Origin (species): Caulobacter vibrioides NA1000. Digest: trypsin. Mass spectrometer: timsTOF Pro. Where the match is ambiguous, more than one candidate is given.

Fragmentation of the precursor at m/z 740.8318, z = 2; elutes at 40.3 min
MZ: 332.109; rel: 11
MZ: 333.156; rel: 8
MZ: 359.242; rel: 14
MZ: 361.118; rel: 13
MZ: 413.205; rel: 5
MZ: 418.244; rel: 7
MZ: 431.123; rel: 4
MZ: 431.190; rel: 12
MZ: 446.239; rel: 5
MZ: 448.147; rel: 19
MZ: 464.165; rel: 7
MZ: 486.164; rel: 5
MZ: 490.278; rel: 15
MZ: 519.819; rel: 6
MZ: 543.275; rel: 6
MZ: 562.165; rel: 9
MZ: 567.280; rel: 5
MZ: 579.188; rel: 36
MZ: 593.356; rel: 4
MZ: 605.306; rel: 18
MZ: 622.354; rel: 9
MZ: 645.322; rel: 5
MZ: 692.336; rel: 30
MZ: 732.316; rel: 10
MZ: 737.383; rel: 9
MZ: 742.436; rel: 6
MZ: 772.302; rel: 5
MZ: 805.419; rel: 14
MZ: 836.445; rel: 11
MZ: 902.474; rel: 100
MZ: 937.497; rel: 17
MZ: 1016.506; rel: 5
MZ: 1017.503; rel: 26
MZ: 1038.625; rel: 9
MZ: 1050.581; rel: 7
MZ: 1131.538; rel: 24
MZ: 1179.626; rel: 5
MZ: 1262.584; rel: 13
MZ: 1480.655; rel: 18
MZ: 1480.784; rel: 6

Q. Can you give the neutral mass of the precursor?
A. From (m/z − 1.00728) × 2 we get 1479.649 Da.

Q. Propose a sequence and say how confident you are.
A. MSMNDPLSDMIAR
Match confidence: 0.99

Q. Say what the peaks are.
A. 359.24 y3, 490.28 y4, 605.31 y5, 692.34 y6, 805.42 y7, 902.47 y8, 1017.50 y9, 1131.54 y10, 1262.58 y11, 464.17 b4, 579.19 b5, 332.11 b3-H2O, 562.17 b5-NH3, 772.30 b7-NH3, 732.32 precursor-NH3++, 1480.66 precursor, 361.12 int MND, 413.21 int DPLS, 448.15 int SMND
Another precursor seems to contribute: GPFELTVDAYQIK [z=2] - 431.19 b4, 622.35 y5, 645.32 b6, 737.38 y6, 836.45 y7, 937.50 y8, 1050.58 y9, 1179.63 y10